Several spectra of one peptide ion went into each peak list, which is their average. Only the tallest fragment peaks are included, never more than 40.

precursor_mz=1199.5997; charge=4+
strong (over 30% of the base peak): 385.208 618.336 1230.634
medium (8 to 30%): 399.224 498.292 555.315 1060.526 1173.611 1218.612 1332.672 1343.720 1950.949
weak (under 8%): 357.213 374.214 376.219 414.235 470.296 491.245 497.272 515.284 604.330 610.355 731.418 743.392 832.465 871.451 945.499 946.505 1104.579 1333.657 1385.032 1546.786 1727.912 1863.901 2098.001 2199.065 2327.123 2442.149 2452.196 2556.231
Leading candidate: QSSAAGSATN[+0.9840]VGVQILDRTGAALALDGATFSSETTLNNGTNTIPFQAR
Est. probability: 0.90
Runners-up: none close
Formula: C202H328N60O75
Intensity explained: 46%
Order not fixed by the main ion series: Q1-L25, G27-A28, S32-T34, T35-L36, G39-T40, P44-F45, Q46-R48
Peak labels:
* 374.214 = y3
* 618.336 = y5
* 731.418 = y6
* 832.465 = y7
* 946.505 = y8
* 1104.579 = y10
* 1218.612 = y11
* 1332.672 = y12
* 1333.657 = y12 iso1
* 1546.786 = y14
* 1863.901 = y17
* 1950.949 = y18
* 2098.001 = y19
* 2199.065 = y20
* 2327.123 = y22
* 2442.149 = y23

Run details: Organism of origin: Escherichia coli. Spectra were acquired by HCD fragmentation.